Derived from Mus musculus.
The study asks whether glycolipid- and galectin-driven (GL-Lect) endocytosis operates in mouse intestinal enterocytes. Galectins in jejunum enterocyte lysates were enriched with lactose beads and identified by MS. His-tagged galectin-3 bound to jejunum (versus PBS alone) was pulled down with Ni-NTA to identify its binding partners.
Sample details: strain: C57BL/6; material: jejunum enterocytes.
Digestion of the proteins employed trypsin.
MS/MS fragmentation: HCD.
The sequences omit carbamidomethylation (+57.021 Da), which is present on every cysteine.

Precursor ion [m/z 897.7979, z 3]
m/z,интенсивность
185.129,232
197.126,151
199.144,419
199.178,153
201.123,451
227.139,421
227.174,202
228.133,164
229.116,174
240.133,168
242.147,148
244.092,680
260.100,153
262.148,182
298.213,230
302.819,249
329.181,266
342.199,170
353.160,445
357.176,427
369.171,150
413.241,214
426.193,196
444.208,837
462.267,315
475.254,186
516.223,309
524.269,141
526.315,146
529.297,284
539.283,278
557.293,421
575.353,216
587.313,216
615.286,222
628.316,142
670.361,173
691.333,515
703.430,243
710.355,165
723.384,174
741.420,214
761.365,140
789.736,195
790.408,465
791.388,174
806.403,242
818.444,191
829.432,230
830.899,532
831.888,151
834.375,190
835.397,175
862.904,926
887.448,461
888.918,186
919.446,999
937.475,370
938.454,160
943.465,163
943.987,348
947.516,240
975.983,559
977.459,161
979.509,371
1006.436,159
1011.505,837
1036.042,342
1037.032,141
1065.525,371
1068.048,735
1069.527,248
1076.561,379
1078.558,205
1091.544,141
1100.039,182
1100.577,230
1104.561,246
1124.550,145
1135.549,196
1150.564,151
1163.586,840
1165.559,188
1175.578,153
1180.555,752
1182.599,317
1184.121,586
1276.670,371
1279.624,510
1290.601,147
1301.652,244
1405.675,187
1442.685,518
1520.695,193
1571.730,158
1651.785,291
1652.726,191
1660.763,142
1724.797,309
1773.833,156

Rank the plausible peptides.
SLQDIIAILGM[+15.9949]DELSEEDKLTVSR
Confidence in the match: confident

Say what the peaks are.
y16++ = 919.45 | y15++ = 862.90 | y10 = 1163.59 | b4 = 444.21 | y18++ = 1011.51 | y19++ = 1068.05 | y17++ = 975.98 | y15-CH4SO++ = 830.90 | y16-CH4SO++ = 887.45 | b2 = 201.12 | LQD internal = 357.18 | b5 = 557.29 | y9 = 1076.56 | y11 = 1276.67 | y18-CH4SO++ = 979.51 | y17-CH4SO++ = 943.99 | y19-CH4SO++ = 1036.04 | y4 = 462.27 | y15 = 1724.80 | a5 = 529.30 | b5-H2O = 539.28 | b3 = 329.18 | y8 = 947.52 | IIA internal = 298.21 | y5 = 575.35 | b7 = 741.42 | DIIA internal = 413.24 | b4-H2O = 426.19 | y2 = 262.15

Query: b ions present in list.
b2, b3, b4, b5 and b7.

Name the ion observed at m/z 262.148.
The m/z 262.148 peak is y2, meaning the last 2 residues (SR), charge 1+.